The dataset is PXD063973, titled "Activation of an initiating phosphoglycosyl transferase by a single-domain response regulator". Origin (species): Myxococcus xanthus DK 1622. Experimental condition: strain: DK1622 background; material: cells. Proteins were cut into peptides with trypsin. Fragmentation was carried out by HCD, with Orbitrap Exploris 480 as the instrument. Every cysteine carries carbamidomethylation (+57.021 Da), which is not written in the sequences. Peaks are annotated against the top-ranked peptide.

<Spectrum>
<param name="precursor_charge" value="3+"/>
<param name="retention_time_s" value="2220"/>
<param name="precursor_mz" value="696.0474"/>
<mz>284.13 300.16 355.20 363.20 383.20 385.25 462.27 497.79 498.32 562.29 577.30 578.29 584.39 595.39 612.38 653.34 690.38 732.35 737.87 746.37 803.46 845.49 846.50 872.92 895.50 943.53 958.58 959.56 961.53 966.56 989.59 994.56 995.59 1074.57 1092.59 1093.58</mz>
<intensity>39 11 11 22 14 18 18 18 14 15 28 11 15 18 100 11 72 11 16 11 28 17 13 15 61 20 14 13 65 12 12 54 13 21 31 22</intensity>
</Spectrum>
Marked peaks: y3 at 363.20; y4 at 462.27; y5 at 577.30; y6 at 690.38; y7 at 803.46; y9 at 961.53; y10 at 1092.59; y14(2+) at 737.87; b6 at 612.38; b9 at 895.50; b10 at 994.56; b10(2+) at 497.79; y9-H2O at 943.53; y10-H2O at 1074.57; a6 at 584.39; int(PGE) at 284.13; int(TVPG) at 355.20; int(VPGE) at 383.20; int(LATV) at 385.25
Candidate peptides:
- RALATVPGEVMGTLLDVTSR: probable
Formula: C89H156N26O29S | Calculated monoisotopic mass: 2085.1252 Da | Precursor error: -2.3 ppm | Explained intensity: 74% | Cleavages seen: 9 of 19 | Organism: Myxococcus xanthus | Precursor neutral mass: 2085.120 Da | Specificity: one end was not made by the enzyme